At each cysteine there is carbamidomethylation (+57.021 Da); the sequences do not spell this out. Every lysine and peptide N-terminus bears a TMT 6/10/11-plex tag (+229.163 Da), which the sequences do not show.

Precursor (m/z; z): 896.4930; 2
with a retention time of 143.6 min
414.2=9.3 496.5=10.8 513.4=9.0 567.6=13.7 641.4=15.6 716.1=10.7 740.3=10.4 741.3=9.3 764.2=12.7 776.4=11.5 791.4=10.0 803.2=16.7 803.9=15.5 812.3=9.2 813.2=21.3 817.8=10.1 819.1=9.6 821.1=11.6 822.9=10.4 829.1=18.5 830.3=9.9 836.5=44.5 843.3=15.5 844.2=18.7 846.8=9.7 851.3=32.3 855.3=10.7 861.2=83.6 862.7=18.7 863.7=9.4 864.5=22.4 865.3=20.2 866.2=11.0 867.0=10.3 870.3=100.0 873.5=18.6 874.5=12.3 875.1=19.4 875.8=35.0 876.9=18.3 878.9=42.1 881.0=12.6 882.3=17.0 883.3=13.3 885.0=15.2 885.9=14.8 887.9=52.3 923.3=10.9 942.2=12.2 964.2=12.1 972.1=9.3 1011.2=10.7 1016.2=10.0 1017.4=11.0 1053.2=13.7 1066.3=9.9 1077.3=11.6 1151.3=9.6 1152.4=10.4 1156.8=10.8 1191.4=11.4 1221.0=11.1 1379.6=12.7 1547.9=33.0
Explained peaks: 414.2 [b2], 513.4 [b3], 641.4 [b4], 740.3 [b5], 776.4 [y8], 1156.8 [b9-H2O]
Proposed sequence: AIVQVFEGTSGIDAR (confidence 0.90)
Monoisotopic mass: 1790.9730 Da | Mass error: -0.8 ppm | Explained intensity: 6% | Bonds covered: 5 of 14 | Protein match: V-type proton ATPase subunit B, kidney isoform (ATP6V1B1, P15313) | Residues: 88-102 | Protein's organism: Homo sapiens | Observed mass: 1790.971 Da | Order not shown by the fragments: A1-I2, F6-E7, G8-R15

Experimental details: The sample derives from Homo sapiens. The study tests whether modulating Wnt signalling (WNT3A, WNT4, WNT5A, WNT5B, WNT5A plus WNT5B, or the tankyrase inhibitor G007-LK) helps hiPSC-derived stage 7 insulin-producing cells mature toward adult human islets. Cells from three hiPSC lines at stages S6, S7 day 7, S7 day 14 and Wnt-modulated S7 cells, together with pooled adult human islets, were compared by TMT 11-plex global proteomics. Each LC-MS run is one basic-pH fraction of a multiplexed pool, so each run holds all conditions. Sample conditions: run type: fraction series; material: hiPSC-derived pancreatic endocrine cells and adult pancreatic islets (mixed in TMT pool); extract: basic pH reversed-phase peptide fraction. Enzyme used for proteolysis: trypsin. Mass spectrometer Orbitrap Fusion, fragmentation CID. Fragment masses are of low resolution, good to about 0.5 m/z.